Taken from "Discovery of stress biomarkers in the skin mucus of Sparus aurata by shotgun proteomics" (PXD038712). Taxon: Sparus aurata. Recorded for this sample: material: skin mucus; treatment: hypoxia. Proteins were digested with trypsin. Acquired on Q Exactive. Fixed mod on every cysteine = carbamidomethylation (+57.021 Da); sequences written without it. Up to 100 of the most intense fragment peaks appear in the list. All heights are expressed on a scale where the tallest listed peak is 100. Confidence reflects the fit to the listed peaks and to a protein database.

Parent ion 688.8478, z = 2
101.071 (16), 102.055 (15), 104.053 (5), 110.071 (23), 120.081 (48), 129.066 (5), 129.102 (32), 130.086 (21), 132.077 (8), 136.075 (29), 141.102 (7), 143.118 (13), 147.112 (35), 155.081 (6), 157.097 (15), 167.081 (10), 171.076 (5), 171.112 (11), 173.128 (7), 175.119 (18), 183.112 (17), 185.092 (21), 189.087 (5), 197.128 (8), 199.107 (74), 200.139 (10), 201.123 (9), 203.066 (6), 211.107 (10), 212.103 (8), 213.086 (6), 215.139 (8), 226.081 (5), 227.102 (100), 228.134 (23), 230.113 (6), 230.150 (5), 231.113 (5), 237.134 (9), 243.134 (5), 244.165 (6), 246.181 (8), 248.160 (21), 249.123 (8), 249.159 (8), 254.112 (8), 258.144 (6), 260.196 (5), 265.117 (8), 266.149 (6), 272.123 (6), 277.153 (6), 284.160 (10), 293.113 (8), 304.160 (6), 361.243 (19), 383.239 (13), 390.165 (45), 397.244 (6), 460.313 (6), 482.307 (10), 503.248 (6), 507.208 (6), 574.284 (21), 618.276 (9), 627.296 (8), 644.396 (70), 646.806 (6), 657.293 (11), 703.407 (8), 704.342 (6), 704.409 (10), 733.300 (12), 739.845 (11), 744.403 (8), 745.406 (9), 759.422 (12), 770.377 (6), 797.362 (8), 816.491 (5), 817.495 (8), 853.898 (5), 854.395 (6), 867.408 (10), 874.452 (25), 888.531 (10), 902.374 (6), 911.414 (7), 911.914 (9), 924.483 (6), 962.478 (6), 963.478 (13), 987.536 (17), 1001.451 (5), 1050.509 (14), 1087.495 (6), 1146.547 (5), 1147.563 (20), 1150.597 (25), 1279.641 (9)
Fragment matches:
147.112 y1+
248.160 y2+
361.243 y3+
460.313 y4+
644.396 y6+
759.422 y7+
874.452 y8+
987.536 y9+
1150.597 y10+
1279.641 y11+
227.102 b2+
390.165 b3+
503.248 b4+
618.276 b5+
733.300 b6+
129.102 y1-H2O+
130.086 y1-NH3+
230.150 y2-H2O+
199.107 a2+
157.097 internal-PS-CO
167.081 internal-PS-H2O
185.092 internal-PS
197.128 internal-LT-H2O
213.086 internal-DP
215.139 internal-LT
249.159 internal-YL-CO
265.117 internal-EY-CO
266.149 internal-PSV-H2O
277.153 internal-YL
284.160 internal-PSV
293.113 internal-EY
397.244 internal-PSVL
507.208 internal-YLDD
102.055 Imm-E
136.075 Imm-Y
Putative peptide: PEYLDDPSVLTK
ID confidence: confident
Modified residues: none
Formula: C62H97N13O22
Explained intensity: 54%
Cleavages seen: 10 of 11
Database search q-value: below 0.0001
Protein: Thymopoietin a (tmpoa, A0A671V601)
Position in protein: 2-13
Organism: Sparus aurata
Observed mass: 1375.681 Da
Order not shown by the fragments: P7-S8
Further peaks fit a co-eluting peptide: QRDEQITSELYEADLEK, 3+, precursor 689.67. Ions: b5+ 657.293, y6+ 704.342, b6+ 770.377, y7+ 867.408, b9+ 1087.495